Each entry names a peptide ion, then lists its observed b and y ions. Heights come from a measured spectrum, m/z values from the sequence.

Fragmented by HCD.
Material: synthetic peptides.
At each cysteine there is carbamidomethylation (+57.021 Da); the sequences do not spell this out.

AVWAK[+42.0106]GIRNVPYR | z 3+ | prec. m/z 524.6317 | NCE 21
171.1128 9 b2
357.1921 2 b3
402.7274 1 y6^2+
428.2292 1 b4
435.2350 3 y3
487.7802 5 y8^2+
519.7958 1 b9^2+
572.8329 7 y9^2+
608.3515 19 y10^2+
701.3911 100 y11^2+
750.9254 1 y12^2+

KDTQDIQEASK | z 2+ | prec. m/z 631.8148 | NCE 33
147.1128 71 y1
234.1448 71 y2
244.1292 43 b2
305.1819 43 y3
434.2245 29 y4
562.2831 36 y5
588.2624 57 b5
675.3672 57 y6
701.3464 21 b6
790.3941 50 y7
829.4050 21 b7
918.4527 21 y8
958.4476 29 b8
1019.5004 86 y9
1029.4847 29 b9
1116.5167 21 b10
1134.5273 100 y10

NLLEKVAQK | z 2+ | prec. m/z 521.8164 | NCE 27
147.1128 26 y1
228.1343 95 b2
275.1714 9 y2
341.2183 39 b3
346.2085 21 y3
351.7109 1 y6^2+
408.2529 54 y7^2+
445.2769 18 y4
464.7949 43 y8^2+
573.3719 26 y5
598.3559 2 b5
697.4243 7 b6
702.4145 59 y6
768.4614 7 b7
815.4985 100 y7
896.5200 8 b8
928.5826 2 y8

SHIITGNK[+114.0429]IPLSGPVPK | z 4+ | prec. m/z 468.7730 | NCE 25
147.1128 4 y1
220.6470 16 y4^2+
225.0982 21 b2
244.1656 47 y2
249.1577 8 y5^2+
276.6606 3 b5^2+
292.6738 6 y6^2+
322.5103 6 b8^3+
338.1823 22 b3
343.2340 4 y3
360.2050 2 b9^3+
362.1928 2 b7^2+
392.5559 2 b10^3+
397.7422 21 y8^2+
440.2867 18 y4
451.2664 23 b4
483.2618 39 b8^2+
497.3082 26 y5
539.8038 47 b9^2+
552.3140 11 b5
575.3531 4 y10^2+
584.3402 100 y6
588.3302 32 b10^2+
609.3355 6 b6
644.8723 13 b11^2+
697.4243 10 y7
716.8990 4 b13^2+
723.3784 10 b7
794.4771 31 y8
965.5163 3 b8
1078.6003 4 b9